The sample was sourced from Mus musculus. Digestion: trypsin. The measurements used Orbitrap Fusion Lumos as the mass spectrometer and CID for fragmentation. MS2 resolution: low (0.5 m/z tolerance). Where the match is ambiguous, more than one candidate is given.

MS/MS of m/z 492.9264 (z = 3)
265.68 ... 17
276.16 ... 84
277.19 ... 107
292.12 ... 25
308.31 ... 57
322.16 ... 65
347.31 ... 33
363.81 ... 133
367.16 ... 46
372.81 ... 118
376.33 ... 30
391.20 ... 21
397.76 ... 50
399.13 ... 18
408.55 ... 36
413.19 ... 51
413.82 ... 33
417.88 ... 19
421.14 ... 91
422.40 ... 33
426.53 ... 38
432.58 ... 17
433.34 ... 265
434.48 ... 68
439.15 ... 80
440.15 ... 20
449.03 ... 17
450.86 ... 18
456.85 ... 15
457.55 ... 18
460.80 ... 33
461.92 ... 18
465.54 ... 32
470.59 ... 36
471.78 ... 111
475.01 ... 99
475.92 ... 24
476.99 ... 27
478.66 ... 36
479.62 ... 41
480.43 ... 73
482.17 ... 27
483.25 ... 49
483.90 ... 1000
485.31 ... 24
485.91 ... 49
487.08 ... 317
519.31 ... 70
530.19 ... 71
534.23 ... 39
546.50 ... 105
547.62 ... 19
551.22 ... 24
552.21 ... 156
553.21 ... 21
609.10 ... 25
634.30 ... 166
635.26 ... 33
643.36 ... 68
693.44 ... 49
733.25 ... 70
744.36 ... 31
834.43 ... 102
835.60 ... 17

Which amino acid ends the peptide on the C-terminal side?
Arginine, symbol R.

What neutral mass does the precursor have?
The calculation (m/z − 1.00728) × 3 returns 1475.757 Da.

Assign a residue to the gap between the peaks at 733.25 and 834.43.
The spacing of 101.18 matches threonine (T), whose residue mass is 101.05.

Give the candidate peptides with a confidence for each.
(tmt)-HYLTVDQSER
Certainty: 99%
Not ruled out: none

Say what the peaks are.
- b4²⁺, 372.81
- y3, 391.20
- parent-H2O³⁺, 487.08
- y4, 519.31
- y5, 634.30
- y5+i, 635.26
- b3, 643.36
- y6, 733.25
- b4, 744.36
- y7, 834.43
- y7+i, 835.60

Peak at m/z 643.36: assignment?
The m/z 643.36 peak is b3, meaning the first 3 residues (HYL), charge 1+.

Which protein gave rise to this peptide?
Amine sulfotransferase (Sult3a1, O35403), residues 261 to 270; number of other genes with the same peptide: 1.

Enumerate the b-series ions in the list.
b3 and b4.